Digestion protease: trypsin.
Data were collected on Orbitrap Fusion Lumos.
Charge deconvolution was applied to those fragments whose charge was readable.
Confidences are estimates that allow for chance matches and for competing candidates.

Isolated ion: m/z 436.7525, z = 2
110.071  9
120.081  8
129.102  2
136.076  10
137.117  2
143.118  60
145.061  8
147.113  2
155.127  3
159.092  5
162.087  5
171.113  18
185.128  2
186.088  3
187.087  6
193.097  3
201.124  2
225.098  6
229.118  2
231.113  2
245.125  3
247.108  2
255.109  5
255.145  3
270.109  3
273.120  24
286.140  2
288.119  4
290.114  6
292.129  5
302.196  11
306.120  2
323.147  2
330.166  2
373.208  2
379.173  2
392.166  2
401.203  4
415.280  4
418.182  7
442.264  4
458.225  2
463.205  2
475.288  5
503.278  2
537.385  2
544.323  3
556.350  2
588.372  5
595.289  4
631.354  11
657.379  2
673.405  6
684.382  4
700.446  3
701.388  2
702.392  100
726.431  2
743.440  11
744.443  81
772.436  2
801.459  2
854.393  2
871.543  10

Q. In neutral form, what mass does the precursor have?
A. 871.490 Da, from (m/z − 1.00728) × 2.

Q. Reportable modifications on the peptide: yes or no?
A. Yes. To report: a heavy SILAC label on K8.

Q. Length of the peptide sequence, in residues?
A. It contains 8 residues.

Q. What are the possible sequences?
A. AVASEIFK(+8) [secure]

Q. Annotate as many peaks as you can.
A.
Imm-F	120.081
y1-H2O	137.117
a2	143.118
y1	155.127
b2	171.113
internal-ASE-H2O	270.109
internal-ASE	288.119
y2	302.196
internal-SEI	330.166
internal-ASEI	401.203
y3	415.280
b5	458.225
y4	544.323
y5	631.354
y6-H2O	684.382
y6	702.392
y7	801.459

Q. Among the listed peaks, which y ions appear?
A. y1, y2, y3, y4, y5, y6 and y7.

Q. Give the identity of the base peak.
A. m/z 702.392 is y6: the last 6 residues (ASEIFK), charge 1+.